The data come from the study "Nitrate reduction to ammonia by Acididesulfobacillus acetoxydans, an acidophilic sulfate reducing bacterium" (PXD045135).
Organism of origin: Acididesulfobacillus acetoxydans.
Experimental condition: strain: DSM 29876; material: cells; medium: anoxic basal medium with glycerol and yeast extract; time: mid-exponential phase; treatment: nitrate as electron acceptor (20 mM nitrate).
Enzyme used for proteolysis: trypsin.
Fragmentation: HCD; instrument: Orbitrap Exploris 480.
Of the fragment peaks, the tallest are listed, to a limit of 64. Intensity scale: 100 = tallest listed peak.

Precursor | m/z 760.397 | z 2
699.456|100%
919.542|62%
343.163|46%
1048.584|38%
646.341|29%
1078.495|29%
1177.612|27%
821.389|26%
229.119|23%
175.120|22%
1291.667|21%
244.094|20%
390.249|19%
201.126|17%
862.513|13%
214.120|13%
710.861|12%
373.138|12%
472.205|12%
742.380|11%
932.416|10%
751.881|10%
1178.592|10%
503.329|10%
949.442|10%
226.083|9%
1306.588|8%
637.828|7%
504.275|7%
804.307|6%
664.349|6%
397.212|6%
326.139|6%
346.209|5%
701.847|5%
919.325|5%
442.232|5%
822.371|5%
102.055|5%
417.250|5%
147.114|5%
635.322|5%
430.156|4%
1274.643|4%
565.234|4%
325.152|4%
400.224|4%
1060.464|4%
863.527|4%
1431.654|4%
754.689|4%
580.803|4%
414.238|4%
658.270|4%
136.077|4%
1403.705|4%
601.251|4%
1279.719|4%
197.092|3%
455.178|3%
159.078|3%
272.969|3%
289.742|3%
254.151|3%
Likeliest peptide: VENEEGYPVLSKR - confident
PTMs: none; Calculated mass: 1518.7678 Da; Explained intensity: 72%; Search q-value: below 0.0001; From protein: 4-hydroxy-3-methylbut-2-enyl diphosphate reductase (ispH, A0A8S0WGN4); Neutral mass: 1518.779 Da; Stretches of unproven order: P8-V9, S11-K12
Fragment assignments:
- 175.120: y1
- 390.249: y3
- 503.329: y4
- 699.456: y6
- 862.513: y7
- 919.542: y8
- 1048.584: y9
- 1177.612: y10
- 1291.667: y11
- 646.341: y11++
- 710.861: y12++
- 229.119: b2
- 343.163: b3
- 472.205: b4
- 601.251: b5
- 658.270: b6
- 580.803: y10-NH3++
- 1274.643: y11-NH3
- 637.828: y11-NH3++
- 1403.705: y12-NH3
- 701.847: y12-H2O++
- 325.152: b3-H2O
- 326.139: b3-NH3
- 455.178: b4-NH3
- 804.307: b7-NH3
- 201.126: a2
- 751.881: parent-NH3++
- 226.083: internal EN-H2O
- 244.094: internal EN
- 373.138: internal ENE
- 430.156: internal NEEG
- 102.055: imm. E
- 136.077: imm. Y
Probably co-isolated: VNEVEQGEMSAQAK, 2+, precursor 760.36. Ions: y1 147.114, b2 214.120, y3 346.209, y4 417.250, b4 442.232, y6 635.322, y8 821.389, y9 949.442, y10 1078.495